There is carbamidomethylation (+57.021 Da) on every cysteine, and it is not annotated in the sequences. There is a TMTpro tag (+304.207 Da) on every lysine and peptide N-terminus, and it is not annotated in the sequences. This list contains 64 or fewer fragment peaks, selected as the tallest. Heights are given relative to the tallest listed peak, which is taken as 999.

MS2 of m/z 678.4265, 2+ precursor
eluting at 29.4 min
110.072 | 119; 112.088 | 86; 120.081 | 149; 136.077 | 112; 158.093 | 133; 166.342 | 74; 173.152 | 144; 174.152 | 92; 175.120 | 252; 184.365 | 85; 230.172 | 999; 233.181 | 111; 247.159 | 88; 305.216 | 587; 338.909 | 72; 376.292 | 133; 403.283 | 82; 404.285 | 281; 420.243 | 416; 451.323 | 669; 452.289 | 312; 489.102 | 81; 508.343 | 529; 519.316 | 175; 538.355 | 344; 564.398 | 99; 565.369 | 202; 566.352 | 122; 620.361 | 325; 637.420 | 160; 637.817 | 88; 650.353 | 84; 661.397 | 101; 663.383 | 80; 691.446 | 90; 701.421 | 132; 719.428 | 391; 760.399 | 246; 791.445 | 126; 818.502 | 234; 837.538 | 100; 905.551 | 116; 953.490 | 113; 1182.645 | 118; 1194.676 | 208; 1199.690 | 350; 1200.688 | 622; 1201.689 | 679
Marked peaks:
- 451.323: y1 +K
- 538.355: y2 +S
- 637.420: y3 +V
- 837.538: y5 +TV
- 420.243: b1 +D
- 519.316: b2 +V
- 620.361: b3 +T
- 719.428: b4 +V
- 818.502: b5 +V
- 701.421: b4-H2O
- 305.216: cleaved tag
Proposed peptides:
1. DVTVVSK | 99%
Modified residues: only the fixed ones
Monoisotopic mass: 1354.8317 Da
Backbone bonds with an ion: 6 of 6
Protein: Neogenin (Neo1, P97798)
Residues: 991-997
Neutral mass: 1354.838 Da
Residues the ladder does not order: none

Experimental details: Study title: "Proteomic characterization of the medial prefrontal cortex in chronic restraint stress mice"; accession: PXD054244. The sample derives from Mus musculus. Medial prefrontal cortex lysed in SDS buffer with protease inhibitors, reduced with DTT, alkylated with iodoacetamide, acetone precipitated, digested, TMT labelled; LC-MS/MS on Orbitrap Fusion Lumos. Conditions of this sample: material: medial prefrontal cortex. Proteolytic enzyme: trypsin. Instrument: Orbitrap Fusion Lumos.